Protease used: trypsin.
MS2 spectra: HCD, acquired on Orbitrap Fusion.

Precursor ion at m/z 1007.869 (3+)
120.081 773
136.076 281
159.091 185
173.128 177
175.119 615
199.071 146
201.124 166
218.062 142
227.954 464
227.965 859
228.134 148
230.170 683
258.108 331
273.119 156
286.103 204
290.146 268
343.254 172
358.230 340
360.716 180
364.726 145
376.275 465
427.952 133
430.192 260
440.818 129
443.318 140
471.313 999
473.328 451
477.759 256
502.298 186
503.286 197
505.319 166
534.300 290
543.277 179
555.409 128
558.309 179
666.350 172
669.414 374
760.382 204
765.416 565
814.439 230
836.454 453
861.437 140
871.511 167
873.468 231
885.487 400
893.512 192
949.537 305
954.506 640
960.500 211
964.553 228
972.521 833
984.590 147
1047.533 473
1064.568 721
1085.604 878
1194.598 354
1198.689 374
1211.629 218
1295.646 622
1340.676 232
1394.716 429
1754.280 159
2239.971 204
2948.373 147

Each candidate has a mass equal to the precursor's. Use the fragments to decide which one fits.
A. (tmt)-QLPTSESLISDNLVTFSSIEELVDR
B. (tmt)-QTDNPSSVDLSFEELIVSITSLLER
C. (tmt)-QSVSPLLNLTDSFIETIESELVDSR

A, i.e. (tmt)-QLPTSESLISDNLVTFSSIEELVDR. b and y ion matches: 17 for A, 2 for B and 3 for C.

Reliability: 0.99
Matched peaks: 175.119 [y1], 290.146 [y2], 502.298 [y4], 760.382 [y6], 873.468 [y7], 960.500 [y8], 1047.533 [y9], 1194.598 [y10], 1295.646 [y11], 1394.716 [y12], 358.230 [b1], 471.313 [b2], 669.414 [b4], 885.487 [b6], 972.521 [b7], 1085.604 [b8], 1198.689 [b9], 273.119 [y2-NH3], 954.506 [b7-H2O], 443.318 [a2], 173.128 [int(SL-CO)], 201.124 [int(SL)], 228.134 [int(NL)], 430.192 [int(ISDN)], 120.081 [imm(F)], 230.170 [tag ion]